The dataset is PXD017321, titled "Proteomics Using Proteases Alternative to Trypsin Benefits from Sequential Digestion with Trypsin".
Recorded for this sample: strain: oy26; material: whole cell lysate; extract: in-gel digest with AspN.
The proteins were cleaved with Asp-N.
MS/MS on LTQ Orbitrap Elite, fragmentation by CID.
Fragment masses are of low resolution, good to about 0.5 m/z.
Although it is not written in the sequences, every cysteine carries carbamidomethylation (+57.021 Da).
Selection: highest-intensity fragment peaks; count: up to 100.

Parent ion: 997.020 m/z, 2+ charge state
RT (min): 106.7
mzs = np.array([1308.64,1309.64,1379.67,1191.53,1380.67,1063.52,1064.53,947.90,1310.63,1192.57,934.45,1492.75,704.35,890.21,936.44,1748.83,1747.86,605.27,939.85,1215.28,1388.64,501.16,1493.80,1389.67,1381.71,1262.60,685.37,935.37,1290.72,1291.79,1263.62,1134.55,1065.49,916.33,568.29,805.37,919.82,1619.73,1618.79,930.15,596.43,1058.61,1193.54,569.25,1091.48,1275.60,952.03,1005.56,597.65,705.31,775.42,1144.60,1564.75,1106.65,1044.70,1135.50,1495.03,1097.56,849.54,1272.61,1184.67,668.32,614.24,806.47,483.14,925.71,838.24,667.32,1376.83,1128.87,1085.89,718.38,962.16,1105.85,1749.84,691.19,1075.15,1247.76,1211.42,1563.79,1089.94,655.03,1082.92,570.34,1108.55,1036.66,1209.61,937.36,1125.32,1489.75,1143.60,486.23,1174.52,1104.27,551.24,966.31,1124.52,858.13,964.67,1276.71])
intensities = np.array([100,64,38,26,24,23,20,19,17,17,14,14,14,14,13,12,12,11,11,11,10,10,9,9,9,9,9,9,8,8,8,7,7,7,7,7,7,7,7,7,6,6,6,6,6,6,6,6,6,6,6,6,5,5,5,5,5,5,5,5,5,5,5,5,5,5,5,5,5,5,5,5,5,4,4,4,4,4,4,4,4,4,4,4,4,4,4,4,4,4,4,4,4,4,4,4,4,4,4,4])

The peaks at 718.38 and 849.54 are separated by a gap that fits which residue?
That is a gap of 131.16, so it matches methionine (M) (residue mass 131.04).

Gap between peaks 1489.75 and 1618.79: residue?
Measured gap 129.04 versus residue mass 129.04: a match to glutamate (E).

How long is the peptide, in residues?
18 residues.

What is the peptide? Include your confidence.
DVSQALAPFKSMITEEKV
Reliability: very strong, 99%

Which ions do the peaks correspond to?
* 483.14 = b5-H2O
* 486.23 = y4-H2O
* 501.16 = b5
* 605.27 = y5
* 614.24 = b6
* 667.32 = b7-H2O
* 668.32 = b7-NH3
* 685.37 = b7
* 718.38 = y6
* 849.54 = y7
* 890.21 = y16++
* 936.44 = y8
* 937.36 = y8 isotope
* 1064.53 = y9
* 1065.49 = y9 isotope
* 1144.60 = b11
* 1275.60 = b12
* 1276.71 = b12 isotope
* 1290.72 = y11-H2O
* 1291.79 = y11-H2O isotope
* 1308.64 = y11
* 1309.64 = y11 isotope
* 1379.67 = y12
* 1380.67 = y12 isotope
* 1388.64 = b13
* 1389.67 = b13 isotope
* 1489.75 = b14
* 1492.75 = y13
* 1493.80 = y13 isotope
* 1563.79 = y14
* 1618.79 = b15
* 1619.73 = b15 isotope
* 1747.86 = b16
* 1748.83 = b16 isotope

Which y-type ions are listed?
y5, y6, y7, y8, y9, y11, y12, y13, y14 and y16.

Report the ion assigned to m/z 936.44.
Assignment for m/z 936.44: y8, i.e. the last 8 residues (SMITEEKV), charge 1+.

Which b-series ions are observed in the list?
b5, b6, b7, b11, b12, b13, b14, b15 and b16.

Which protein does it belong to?
Adenylosuccinate lyase (ade8, O60105), residues 461 to 478.